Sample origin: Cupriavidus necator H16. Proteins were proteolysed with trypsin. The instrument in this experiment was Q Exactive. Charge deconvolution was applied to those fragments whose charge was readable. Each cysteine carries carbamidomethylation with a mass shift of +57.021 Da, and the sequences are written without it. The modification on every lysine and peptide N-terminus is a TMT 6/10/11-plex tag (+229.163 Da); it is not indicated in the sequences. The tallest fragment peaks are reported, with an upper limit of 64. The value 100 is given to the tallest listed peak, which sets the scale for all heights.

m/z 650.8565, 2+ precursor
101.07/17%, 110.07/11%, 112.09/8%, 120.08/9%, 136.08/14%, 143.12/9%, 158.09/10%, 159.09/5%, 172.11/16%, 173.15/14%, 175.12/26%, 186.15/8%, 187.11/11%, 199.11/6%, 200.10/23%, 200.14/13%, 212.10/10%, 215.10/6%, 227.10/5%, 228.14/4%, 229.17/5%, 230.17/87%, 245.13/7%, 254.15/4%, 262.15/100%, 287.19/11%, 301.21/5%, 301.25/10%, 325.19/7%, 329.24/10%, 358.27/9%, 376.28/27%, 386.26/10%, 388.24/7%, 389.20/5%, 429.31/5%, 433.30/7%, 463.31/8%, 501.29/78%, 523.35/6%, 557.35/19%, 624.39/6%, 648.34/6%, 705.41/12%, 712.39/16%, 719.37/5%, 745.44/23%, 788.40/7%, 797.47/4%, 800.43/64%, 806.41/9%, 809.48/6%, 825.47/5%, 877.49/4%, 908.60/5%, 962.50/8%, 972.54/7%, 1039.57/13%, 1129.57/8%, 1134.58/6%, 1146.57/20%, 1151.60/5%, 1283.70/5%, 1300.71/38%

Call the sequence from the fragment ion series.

The 2+ precursor ion, m/z 650.8565, has neutral mass 1299.698 Da.

Series: y; read from: C-terminus; start: water plus a proton (19.018):
y1 175.12: +156.10 = R
y2 262.15: +87.03 = S
y ion 800.43: +538.28 = a gap, not read here
Remainder from the last y ion to MH+: 500.28 = tentatively D + R, after taking off the terminal +229.16, order unknown

Stepping through the b ions from the N-terminus, beginning from a proton (1.007):
b1 287.19: +286.18 = G with the terminal +229.16
b2 386.26: +99.07 = V
b3 501.29: +115.03 = D
b5 712.39: +211.10 = tentatively N + P, order unknown
b6 825.47: +113.08 = L/I
b8 1039.57: +214.10 = tentatively D + V, order unknown
Interval from the last b ion to the full peptide (MH+ less H2O): 243.13 = tentatively R + S, order unknown

Partial sequence: GVD{211.10}L{214.10}SR. I and L are not distinguished.

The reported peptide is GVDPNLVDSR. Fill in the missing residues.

PN accounts for the 211.10 gap (calc. 211.096).
VD accounts for the 214.10 gap (calc. 214.095).
Peptide mass: 1299.699 Da (calculated).

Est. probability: 0.99
Explained peaks: 112.09 [immonium R-NH3], 158.09 [y1-NH3], 175.12 [y1], 230.17 [cleaved tag], 245.13 [y2-NH3], 262.15 [y2], 287.19 [b1], 325.19 [PNL internal], 358.27 [a2], 386.26 [b2], 501.29 [b3], 712.39 [b5], 797.47 [a6], 800.43 [y7], 825.47 [b6], 1039.57 [b8], 1300.71 [precursor]